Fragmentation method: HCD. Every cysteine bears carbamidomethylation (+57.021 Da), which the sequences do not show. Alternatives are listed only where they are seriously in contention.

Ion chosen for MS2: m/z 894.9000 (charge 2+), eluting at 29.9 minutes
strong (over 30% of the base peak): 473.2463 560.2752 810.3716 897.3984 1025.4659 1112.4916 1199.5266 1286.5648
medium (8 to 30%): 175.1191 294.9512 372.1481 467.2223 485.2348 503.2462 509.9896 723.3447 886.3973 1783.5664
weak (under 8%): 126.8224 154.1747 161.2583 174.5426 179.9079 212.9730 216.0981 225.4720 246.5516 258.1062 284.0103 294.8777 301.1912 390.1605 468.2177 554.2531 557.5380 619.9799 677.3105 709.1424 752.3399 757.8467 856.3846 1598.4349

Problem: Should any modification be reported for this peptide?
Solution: Negative.

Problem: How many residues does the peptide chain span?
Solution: 18 residues.

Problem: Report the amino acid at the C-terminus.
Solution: The residue is arginine (R).

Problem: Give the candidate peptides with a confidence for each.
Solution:
* SSTGGLSSSQSSYSPSNR (confidence 0.99)

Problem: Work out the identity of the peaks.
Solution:
1286.5648,y12
473.2463,y4
560.2752,y5
1199.5266,y11
1112.4916,y10
897.3984,y8
810.3716,y7
1025.4659,y9
723.3447,y6
485.2348,b6-H2O
372.1481,b5-H2O
503.2462,b6
175.1191,y1
886.3973,p-NH3(2+)
390.1605,b5
216.0981,int(SQ)
677.3105,b8
258.1062,b3-H2O

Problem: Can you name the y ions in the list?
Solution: y1, y4, y5, y6, y7, y8, y9, y10, y11 and y12.